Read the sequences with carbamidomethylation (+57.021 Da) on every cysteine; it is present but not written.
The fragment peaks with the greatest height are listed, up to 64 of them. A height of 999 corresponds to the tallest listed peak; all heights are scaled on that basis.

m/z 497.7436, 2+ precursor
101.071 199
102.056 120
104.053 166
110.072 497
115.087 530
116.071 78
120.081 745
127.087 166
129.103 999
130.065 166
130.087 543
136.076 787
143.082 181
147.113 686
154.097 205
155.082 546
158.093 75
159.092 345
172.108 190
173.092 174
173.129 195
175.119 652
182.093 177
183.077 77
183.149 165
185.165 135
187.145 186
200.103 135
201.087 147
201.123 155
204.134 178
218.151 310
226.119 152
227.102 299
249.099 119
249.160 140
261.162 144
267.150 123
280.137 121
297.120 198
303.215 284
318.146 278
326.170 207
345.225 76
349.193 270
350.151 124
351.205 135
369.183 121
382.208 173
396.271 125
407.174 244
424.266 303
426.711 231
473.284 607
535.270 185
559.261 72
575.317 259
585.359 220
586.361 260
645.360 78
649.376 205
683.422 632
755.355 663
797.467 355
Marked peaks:
104.053,M immonium
115.087,a2
129.103,y1-H2O
130.087,y1-NH3
136.076,Y immonium
143.082,b2
147.113,y1
159.092,W immonium
201.123,y2-NH3
218.151,y2
226.119,int APG
318.146,int PGY
349.193,y3
407.174,int GYW
426.711,y7++
535.270,y4
755.355,y6
Match: AAPGYWMAK
ID confidence: firm
Mods: none | Elemental formula: C47H67N11O11S | Matched intensity: 39% | Cleavages seen: 6 of 8 | Protein: Alpha-1,4 glucan phosphorylase (NCU07027, Q7S9A9) | Taxon: Neurospora crassa | Observed mass: 993.473 Da | Order taken from the database: G4-Y5

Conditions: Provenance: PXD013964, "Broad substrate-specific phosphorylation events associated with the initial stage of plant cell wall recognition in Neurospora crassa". The origin of the sample is Neurospora crassa. Digestion protease: trypsin. MS/MS acquired on Q Exactive.